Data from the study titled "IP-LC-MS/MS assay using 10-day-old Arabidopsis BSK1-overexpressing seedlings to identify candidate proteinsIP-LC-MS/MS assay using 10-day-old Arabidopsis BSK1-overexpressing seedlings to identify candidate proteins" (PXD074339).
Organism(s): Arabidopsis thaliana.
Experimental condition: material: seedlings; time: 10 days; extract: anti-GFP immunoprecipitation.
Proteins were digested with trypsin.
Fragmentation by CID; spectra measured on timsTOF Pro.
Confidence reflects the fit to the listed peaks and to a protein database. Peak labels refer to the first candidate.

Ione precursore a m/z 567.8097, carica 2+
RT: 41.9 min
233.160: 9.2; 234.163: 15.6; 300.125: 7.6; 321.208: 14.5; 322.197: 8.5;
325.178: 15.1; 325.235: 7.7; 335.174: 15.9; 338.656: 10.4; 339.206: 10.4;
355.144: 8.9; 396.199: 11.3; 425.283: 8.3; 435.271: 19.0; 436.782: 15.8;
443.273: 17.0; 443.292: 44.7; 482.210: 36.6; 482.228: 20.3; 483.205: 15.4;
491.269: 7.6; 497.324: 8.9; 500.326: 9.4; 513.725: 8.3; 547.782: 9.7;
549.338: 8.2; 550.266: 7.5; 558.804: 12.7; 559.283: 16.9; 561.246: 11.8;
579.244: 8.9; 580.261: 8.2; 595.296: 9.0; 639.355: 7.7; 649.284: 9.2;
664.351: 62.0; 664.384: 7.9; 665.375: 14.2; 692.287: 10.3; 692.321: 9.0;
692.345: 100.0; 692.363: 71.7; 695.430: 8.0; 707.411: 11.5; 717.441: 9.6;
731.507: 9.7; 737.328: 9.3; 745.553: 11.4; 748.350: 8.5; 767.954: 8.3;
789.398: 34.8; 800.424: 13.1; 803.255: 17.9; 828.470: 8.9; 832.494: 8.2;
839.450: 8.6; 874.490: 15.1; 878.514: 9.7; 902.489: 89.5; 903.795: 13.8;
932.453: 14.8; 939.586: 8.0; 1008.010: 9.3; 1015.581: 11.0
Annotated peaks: b6+ 692.345; b8+ 902.489; a6+ 664.351; y4+ 443.292; b4+ 482.210; b7+ 789.398; a8+ 874.490; b5-H2O+ 561.246; int. QPI 339.206; y4-H2O+ 425.283
Candidate: HESQPIPLLT
Posterior probability: 75%
Precursor neutral mass: 1133.605 Da